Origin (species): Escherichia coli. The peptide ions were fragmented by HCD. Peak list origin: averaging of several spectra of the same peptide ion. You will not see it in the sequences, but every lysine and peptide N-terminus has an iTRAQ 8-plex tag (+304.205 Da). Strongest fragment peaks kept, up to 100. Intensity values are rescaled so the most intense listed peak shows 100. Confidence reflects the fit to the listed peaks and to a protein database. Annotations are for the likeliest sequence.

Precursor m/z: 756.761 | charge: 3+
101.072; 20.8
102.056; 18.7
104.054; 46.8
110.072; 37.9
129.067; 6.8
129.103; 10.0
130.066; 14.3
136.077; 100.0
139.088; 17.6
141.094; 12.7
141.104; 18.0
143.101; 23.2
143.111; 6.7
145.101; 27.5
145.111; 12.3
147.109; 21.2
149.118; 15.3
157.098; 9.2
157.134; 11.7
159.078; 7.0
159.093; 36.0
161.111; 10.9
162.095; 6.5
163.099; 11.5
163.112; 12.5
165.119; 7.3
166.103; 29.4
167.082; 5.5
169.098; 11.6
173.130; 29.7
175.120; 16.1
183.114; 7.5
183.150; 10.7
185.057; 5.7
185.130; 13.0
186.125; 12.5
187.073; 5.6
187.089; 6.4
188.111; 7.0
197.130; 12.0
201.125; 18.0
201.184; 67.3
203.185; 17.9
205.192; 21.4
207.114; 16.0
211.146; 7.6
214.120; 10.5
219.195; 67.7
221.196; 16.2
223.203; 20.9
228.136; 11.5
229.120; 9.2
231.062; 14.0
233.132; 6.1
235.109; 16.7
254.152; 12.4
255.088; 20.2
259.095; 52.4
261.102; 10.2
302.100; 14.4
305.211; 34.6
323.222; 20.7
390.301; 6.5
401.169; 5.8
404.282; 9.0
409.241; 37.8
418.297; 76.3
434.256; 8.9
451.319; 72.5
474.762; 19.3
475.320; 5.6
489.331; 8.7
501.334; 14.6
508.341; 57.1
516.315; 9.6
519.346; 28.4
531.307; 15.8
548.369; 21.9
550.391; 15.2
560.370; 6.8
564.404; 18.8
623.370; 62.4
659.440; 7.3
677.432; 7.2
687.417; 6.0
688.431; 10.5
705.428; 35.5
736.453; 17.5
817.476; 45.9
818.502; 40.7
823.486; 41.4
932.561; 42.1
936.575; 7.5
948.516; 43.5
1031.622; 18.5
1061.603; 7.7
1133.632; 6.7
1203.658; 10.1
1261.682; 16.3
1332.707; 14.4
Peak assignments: 451.32 is y1; 508.34 is y2; 623.37 is y3; 736.45 is y4; 823.49 is y5; 936.58 is y6; 418.30 is b1; 519.35 is b2; 705.43 is b3; 818.50 is b4; 932.56 is b5; 1031.62 is b6; 1261.68 is b8; 1332.71 is b9; 501.33 is b2-H2O; 687.42 is b3-H2O; 390.30 is a1; 677.43 is a3; 302.10 is internal N(+0.98)DA; 401.17 is internal VN(+0.98)DA; 159.09 is immonium W; 305.21 is intact tag
Putative IDs:
1. LTWLNVN(+0.98)DALSIDGK 99%
Chemical formula: C88[13C]14H166N24[15N]2O31
Calculated mass: 2267.2623 Da
Intensity explained: 32%
Source protein: Inhibitor of vertebrate lysozyme (ivy, P0AD59)
Species: Escherichia coli
Order not shown by the fragments: N7-D8